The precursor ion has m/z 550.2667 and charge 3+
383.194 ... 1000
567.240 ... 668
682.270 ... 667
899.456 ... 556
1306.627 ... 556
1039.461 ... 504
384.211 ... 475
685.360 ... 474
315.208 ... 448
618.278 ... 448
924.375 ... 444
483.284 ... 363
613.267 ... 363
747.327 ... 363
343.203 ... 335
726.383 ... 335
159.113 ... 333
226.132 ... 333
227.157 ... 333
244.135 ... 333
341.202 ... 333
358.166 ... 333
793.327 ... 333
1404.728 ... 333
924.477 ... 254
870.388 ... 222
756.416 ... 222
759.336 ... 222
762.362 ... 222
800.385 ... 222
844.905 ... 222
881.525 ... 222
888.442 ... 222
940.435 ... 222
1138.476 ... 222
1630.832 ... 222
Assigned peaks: [(567.24, "y5"), (682.27, "y6"), (924.38, "y8"), (1039.46, "y9"), (1138.48, "y10"), (1306.63, "y12"), (244.14, "b3"), (343.20, "b4"), (618.28, "y6-CH4SO"), (747.33, "y7-CH4SO"), (793.33, "y7-H2O"), (159.11, "a2"), (315.21, "a4"), (358.17, "int DLE"), (383.19, "int PAVD")]
Possible identities:
  VSGVPAVDLEDGEM(ox)KS (strong, 90%)
Modifications: oxidation on M14
Elemental formula: C68H113N17O28S
Precursor mass error: +7.3 ppm
Cleavages seen: 7 of 15
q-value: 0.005
Neutral mass: 1647.778 Da

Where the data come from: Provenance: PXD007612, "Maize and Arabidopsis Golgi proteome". Organisms in this study: Arabidopsis thaliana and Zea mays. The study compares the proteomes of ER and Golgi membranes isolated by flotation centrifugation from etiolated maize coleoptiles and young Arabidopsis leaves, focusing on cell wall synthesis enzymes. Maize Golgi membranes were further separated by free-flow electrophoresis into fractions to examine how the proteins are distributed across them. Digestion enzyme: trypsin. The instrument in this experiment was TripleTOF 5600.